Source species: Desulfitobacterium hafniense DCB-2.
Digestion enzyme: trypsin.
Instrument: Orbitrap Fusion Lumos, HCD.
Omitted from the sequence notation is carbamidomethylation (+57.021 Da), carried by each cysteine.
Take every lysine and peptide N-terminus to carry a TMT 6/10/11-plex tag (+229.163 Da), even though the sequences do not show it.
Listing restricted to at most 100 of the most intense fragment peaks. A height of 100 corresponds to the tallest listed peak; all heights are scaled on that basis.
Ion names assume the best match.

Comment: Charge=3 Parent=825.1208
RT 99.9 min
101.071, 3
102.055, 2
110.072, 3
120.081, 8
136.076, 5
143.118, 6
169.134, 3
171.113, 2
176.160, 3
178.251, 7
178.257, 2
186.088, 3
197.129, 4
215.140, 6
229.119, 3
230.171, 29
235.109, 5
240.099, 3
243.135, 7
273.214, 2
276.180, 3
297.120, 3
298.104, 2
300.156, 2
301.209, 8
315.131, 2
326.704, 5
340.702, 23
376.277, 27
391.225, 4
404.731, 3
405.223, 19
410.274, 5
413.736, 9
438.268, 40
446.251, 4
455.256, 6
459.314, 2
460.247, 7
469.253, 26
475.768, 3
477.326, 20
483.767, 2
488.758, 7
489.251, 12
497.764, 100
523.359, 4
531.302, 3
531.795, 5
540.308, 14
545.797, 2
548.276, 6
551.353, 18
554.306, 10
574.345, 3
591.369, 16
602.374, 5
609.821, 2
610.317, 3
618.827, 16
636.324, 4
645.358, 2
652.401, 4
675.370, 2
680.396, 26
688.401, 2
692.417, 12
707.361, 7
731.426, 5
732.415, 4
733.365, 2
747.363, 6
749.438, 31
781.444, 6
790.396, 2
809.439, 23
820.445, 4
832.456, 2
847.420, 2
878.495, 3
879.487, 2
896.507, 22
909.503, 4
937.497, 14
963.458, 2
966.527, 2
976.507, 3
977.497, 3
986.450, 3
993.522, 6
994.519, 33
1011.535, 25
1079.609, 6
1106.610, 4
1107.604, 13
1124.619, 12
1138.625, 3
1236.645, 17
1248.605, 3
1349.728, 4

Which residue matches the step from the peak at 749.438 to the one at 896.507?
The gap amounts to 147.069; the matching residue is phenylalanine (F) at residue mass 147.068.

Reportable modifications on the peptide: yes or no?
No modification to report.

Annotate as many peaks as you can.
376.277 -> y1 | 477.326 -> y2 | 591.369 -> y3 | 692.417 -> y4 | 749.438 -> y5 | 896.507 -> y6 | 1011.535 -> y7 | 1124.619 -> y8 | 301.209 -> b1 | 438.268 -> b2 | 551.353 -> b3 | 276.180 -> b3^2+ | 680.396 -> b4 | 340.702 -> b4^2+ | 809.439 -> b5 | 405.223 -> b5^2+ | 937.497 -> b6 | 469.253 -> b6^2+ | 994.519 -> b7 | 497.764 -> b7^2+ | 1107.604 -> b8 | 554.306 -> b8^2+ | 1236.645 -> b9 | 618.827 -> b9^2+ | 1349.728 -> b10 | 675.370 -> b10^2+ | 459.314 -> y2-18 | 574.345 -> y3-17 | 731.426 -> y5-18 | 732.415 -> y5-17 | 878.495 -> y6-18 | 879.487 -> y6-17 | 993.522 -> y7-18 | 1106.610 -> y8-18 | 460.247 -> b6-18^2+ | 976.507 -> b7-18 | 977.497 -> b7-17 | 488.758 -> b7-18^2+ | 489.251 -> b7-17^2+ | 545.797 -> b8-17^2+ | 609.821 -> b9-18^2+ | 610.317 -> b9-17^2+ | 273.214 -> a1 | 410.274 -> a2 | 523.359 -> a3 | 652.401 -> a4 | 781.444 -> a5 | 909.503 -> a6 | 966.527 -> a7 | 1079.609 -> a8 | 143.118 -> internal GI-28 | 171.113 -> internal GI | 186.088 -> internal QG | 215.140 -> internal LE-28 | 229.119 -> internal LD | 243.135 -> internal LE | 297.120 -> internal EQG-18 | 300.156 -> internal GIE | 315.131 -> internal EQG | 101.071 -> imm(Q) | 102.055 -> imm(E) | 110.072 -> imm(H) | 120.081 -> imm(F) | 230.171 -> tag ion

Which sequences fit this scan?
AHLEEQGIEILDFGTNTK, probability 0.99

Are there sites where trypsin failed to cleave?
No, none.

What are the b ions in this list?
b1, b2, b3, b4, b5, b6, b7, b8, b9 and b10.

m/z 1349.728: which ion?
m/z 1349.728: b10, the first 10 residues (AHLEEQGIEI), charge 1+.